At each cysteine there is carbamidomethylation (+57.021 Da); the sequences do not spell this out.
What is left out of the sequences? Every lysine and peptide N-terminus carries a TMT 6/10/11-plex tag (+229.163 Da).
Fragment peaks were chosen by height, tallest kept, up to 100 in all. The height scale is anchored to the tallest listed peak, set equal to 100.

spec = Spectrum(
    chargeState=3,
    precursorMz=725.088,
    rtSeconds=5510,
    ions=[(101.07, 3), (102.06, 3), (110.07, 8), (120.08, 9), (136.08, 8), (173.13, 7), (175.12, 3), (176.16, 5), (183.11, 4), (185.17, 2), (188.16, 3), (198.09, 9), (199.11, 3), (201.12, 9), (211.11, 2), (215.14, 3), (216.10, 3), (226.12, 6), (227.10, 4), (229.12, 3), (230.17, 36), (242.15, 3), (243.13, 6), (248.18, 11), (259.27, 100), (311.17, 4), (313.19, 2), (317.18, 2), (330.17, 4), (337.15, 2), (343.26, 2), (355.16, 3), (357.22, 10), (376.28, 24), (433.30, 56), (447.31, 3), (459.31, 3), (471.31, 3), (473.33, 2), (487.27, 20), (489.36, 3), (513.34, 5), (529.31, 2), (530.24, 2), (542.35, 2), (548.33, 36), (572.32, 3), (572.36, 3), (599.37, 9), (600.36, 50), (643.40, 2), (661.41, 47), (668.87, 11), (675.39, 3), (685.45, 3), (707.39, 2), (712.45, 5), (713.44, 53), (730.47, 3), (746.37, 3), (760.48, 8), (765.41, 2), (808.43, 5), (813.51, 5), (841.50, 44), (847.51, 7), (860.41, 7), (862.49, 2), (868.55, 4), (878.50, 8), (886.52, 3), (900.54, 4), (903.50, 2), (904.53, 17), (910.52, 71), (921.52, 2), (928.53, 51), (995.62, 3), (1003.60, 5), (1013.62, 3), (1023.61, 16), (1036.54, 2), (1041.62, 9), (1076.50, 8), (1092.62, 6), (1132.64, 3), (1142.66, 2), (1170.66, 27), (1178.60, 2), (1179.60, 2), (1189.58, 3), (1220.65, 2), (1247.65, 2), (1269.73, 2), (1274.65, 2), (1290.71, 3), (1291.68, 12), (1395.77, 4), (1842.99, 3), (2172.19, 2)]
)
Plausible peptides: {"QELLQSLEVGSVLDGK": "99%"}
Calculated monoisotopic mass: 2172.2407 Da
Cleavages seen: 14 of 15
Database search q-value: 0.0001
Organism: Bacillus subtilis
Stretches of unproven order: Q1-E2
Peak labels: 910.52 = b6-H2O | 433.30 = y2 | 713.44 = b4 | 928.53 = b6 | 600.36 = b3 | 661.41 = y4 | 841.50 = b5 | 230.17 = intact tag | 548.33 = y3 | 1170.66 = b8 | 376.28 = y1 | 487.27 = b2 | 904.53 = y7 | 1023.61 = b7-H2O | 201.12 = SL internal | 1041.62 = b7 | 198.09 = QS-H2O internal | 760.48 = y5 | 847.51 = y6 | 173.13 = SL-CO internal | 243.13 = EL internal | 1003.60 = y8 | 813.51 = a5 | 330.17 = SLE internal | 183.11 = SL-H2O internal | 1395.77 = b11-H2O | 900.54 = a6 | 886.52 = y7-H2O | 102.06 = immonium E | 101.07 = immonium Q | 242.15 = LQ internal | 1132.64 = y9 | 685.45 = a4 | 216.10 = QS internal | 215.14 = EL-CO internal | 1013.62 = a7 | 572.36 = a3 | 229.12 = EV internal | 1269.73 = b9 | 211.11 = EV-H2O internal | 1142.66 = a8 | 643.40 = y4-H2O

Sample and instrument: Source species: Bacillus subtilis PY79. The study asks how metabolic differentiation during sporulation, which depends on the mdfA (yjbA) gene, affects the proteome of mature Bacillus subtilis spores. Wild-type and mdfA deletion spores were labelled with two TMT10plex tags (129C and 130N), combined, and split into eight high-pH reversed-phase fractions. Experimental condition: strain: PY79; material: mature spores; extract: high pH reversed-phase peptide fraction; fraction: 4. The digesting enzyme was trypsin. Measurements were performed with Orbitrap Fusion as the instrument.